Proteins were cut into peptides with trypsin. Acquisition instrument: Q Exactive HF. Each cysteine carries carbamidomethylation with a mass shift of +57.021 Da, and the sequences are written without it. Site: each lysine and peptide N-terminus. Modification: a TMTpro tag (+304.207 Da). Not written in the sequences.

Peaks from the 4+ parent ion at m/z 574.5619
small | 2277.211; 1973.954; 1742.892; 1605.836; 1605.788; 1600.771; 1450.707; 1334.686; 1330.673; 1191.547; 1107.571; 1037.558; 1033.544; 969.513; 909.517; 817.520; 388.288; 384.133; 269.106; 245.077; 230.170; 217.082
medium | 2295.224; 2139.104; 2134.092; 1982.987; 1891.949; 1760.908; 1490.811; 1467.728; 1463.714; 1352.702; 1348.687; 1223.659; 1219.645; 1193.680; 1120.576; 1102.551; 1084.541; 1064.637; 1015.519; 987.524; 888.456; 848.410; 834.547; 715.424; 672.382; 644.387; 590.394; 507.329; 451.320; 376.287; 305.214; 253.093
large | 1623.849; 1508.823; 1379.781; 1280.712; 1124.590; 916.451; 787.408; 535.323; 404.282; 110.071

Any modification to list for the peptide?
No, none.

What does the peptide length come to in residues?
The peptide is 14 residues long.

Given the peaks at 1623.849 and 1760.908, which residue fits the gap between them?
The gap comes to 137.059. The residue that fits is histidine (H), residue mass 137.059.

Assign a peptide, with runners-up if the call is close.
VMHDEVSETENIRK
Certainty: high

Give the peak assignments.
Imm-H 110.071 | b(2) 535.323 | b(4) 787.408 | y(8) 1280.712 | b(5) 916.451 | y(11) 1623.849 | b(1) 404.282 | y(9) 1379.781 | y(10) 1508.823 | b(3) 672.382 | y(12) 1760.908 | prec 2295.224 | a(5) 888.456 | y(6) 1064.637 | b(6) 1015.519 | y(13) 1891.949 | y(7) 1193.680 | HD internal 253.093 | y(10)-H2O 1490.811 | whole tag 305.214 | y(1) 451.320 | a(3) 644.387 | a(1) 376.287 | a(6) 987.524 | y(2)-NH3 590.394 | b(7) 1102.551 | b(7)-H2O 1084.541 | y(4) 834.547 | a(2) 507.329 | DE internal 245.077 | MHD internal 384.133 | y(11)-H2O 1605.836 | y(4)-NH3 817.520 | MH internal 269.106 | y(12)-H2O 1742.892 | SE internal 217.082